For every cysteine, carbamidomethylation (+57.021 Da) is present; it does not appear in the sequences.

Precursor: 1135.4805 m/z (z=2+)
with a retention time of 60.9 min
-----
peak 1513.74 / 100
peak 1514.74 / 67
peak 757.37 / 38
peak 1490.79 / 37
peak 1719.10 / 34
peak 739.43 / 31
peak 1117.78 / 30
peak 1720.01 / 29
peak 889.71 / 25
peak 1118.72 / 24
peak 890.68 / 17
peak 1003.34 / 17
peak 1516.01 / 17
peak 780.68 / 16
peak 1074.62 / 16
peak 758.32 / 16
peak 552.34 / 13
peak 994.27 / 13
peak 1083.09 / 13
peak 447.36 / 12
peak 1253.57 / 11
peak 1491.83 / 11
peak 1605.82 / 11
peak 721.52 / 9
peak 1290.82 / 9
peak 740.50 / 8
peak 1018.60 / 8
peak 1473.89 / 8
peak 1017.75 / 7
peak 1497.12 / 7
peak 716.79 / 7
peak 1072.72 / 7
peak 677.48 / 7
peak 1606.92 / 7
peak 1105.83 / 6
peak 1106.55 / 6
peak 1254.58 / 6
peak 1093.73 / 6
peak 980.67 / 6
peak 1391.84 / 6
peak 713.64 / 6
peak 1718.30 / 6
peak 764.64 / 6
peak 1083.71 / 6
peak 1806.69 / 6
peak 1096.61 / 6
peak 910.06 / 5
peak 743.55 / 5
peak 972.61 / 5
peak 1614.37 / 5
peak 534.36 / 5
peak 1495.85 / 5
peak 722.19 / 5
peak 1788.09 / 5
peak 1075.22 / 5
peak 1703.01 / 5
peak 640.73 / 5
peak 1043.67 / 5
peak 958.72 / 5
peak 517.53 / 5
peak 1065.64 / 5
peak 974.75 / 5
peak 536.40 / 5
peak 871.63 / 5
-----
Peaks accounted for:
  447.36 y4-H2O
  534.36 y5-H2O
  552.34 y5
  739.43 b7-H2O
  740.50 b7-H2O 13C
  757.37 b7
  758.32 b7 13C
  780.68 y7
  980.67 y9
  994.27 b19-H2O++
  1003.34 b19++
  1017.75 b9
  1074.62 b10
  1083.09 b20++
  1253.57 y12
  1254.58 y12 13C
  1290.82 b12
  1391.84 b13
  1490.79 b14
  1491.83 b14 13C
  1495.85 y14-H2O
  1513.74 y14
  1514.74 y14 13C
  1605.82 b15
  1606.92 b15 13C
  1719.10 b16
  1720.01 b16 13C
  1788.09 b17-H2O
Plausible peptides:
1) CTGHTTVPYGTDTVDISQACS	confident
Mods: only the fixed ones; Chemical formula: C92H144N26O37S2; Calculated mass: 2268.9627 Da; Error: -7.2 ppm; Intensity explained: 65%; Cleavages seen: 10 of 20; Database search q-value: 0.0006; Species: Myxococcus xanthus; Order not shown by the fragments: C1-V7, P8-Y9, T11-D12, S17-A19

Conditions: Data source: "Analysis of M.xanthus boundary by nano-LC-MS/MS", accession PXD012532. Sample species: Myxococcus xanthus DK 1622. Sample conditions: strain: DK1622; material: colony cells from interaction zone; medium: CTT agar (1.5%); pairing: wild type with wild type (non-boundary); genotype: wild type. The peptides result from digestion with trypsin. Spectra from LTQ Orbitrap Velos, fragmentation method CID. Fragments were measured at unit resolution, so match them within 0.5 m/z.